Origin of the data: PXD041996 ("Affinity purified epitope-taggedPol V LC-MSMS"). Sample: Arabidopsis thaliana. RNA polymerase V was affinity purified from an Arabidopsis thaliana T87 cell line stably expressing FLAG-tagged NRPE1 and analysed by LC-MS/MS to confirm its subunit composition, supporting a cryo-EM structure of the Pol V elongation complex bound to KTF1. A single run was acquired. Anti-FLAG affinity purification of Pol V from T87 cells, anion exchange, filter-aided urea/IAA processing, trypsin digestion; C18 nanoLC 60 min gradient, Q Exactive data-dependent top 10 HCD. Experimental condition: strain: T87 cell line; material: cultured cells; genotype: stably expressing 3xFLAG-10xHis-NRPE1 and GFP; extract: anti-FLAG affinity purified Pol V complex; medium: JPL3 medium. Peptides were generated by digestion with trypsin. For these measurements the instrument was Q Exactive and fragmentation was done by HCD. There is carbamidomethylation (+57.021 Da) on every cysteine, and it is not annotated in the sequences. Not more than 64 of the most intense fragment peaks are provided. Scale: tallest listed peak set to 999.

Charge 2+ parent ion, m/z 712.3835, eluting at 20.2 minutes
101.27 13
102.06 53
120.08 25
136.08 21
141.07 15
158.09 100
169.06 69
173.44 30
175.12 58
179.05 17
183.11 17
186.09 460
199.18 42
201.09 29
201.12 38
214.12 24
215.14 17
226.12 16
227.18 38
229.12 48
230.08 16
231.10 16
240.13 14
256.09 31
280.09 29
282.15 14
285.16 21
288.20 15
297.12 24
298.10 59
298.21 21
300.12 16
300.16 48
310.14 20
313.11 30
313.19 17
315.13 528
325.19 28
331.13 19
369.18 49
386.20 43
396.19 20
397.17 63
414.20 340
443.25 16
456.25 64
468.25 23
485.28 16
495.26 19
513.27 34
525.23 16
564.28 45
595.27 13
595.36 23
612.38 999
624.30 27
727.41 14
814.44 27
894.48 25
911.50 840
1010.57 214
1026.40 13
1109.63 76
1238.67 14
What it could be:
1) NAEVVPSDPQVIR, 99%
Mods: none
Chemical formula: C61H102N18O21
Monoisotopic mass: 1422.7467 Da
Mass error: +4.0 ppm
Explained intensity: 87%
Bonds covered: 9 of 12
Neutral mass: 1422.752 Da
Interpreted peaks: y5 at 612.38, y8 at 911.50, b3 at 315.13, b2 at 186.09, b4 at 414.20, y9 at 1010.57, a2 at 158.09, y10 at 1109.63, b2-NH3 at 169.06, y8++ at 456.25, b4-NH3 at 397.17, b3-NH3 at 298.10, y1 at 175.12, E immonium at 102.06, internal-AEV at 300.16, internal-EV at 229.12, a4 at 386.20, internal-EV-CO at 201.12, b5 at 513.27, internal-AE at 201.09, internal-PQV at 325.19, y7 at 814.44, internal-PSDPQV at 624.30, y8-NH3 at 894.48, b3-H2O at 297.12, y5-NH3 at 595.36, b4-H2O at 396.19, b5-H2O at 495.26, internal-PSD at 300.12, internal-PSDPQ at 525.23, a5 at 485.28, internal-PQ at 226.12, y2 at 288.20, internal-AEV-H2O at 282.15, y6 at 727.41, y11 at 1238.67